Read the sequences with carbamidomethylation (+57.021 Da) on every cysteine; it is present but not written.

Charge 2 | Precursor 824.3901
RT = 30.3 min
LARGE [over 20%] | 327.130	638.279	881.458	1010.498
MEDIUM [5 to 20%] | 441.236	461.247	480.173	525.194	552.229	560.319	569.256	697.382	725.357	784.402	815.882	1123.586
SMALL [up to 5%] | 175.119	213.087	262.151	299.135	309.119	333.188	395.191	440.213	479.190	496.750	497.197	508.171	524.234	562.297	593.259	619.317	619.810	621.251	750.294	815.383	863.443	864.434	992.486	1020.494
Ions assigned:
| m/z | ion |
|---|---|
| 175.12 | y1 +R |
| 262.15 | y2 +S |
| 333.19 | y3 +A |
| 461.25 | y4 +Q |
| 560.32 | y5 +V |
| 784.40 | y7 +SH |
| 881.46 | y8 +P |
| 441.24 | y8 2+ |
| 1010.50 | y9 +E |
| 1123.59 | y10 +L |
| 562.30 | y10 2+ |
| 619.32 | y11 2+ +N |
| 725.36 | y13 2+ +PD |
| 525.19 | b5 |
| 638.28 | b6 +L |
| 863.44 | y8-H2O |
| 864.43 | y8-NH3 |
| 992.49 | y9-H2O |
| 496.75 | y9-H2O 2+ |
| 508.17 | b5-NH3 |
| 621.25 | b6-NH3 |
| 750.29 | b7-NH3 |
| 497.20 | a5 |
| 815.38 | p-H2O 2+ |
| 815.88 | p-NH3 2+ |
| 213.09 | internal PD |
| 327.13 | internal PDN |
| 440.21 | internal PDNL |
| 569.26 | internal PDNLE |
First choice: (-17.03)-QSPDNLEPSHVQASR
Est. probability: 99%
Lower-ranked matches: none found
Calculated mass: 1646.7649 Da; Precursor mass error: +0.5 ppm; Bonds covered: 11 of 14; Precursor neutral mass: 1646.766 Da; Stretches of unproven order: Q1-S2, P3-D4, S9-H10

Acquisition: Source organism: Homo sapiens. Proteolytic enzyme: trypsin. Fragmentation mode: HCD.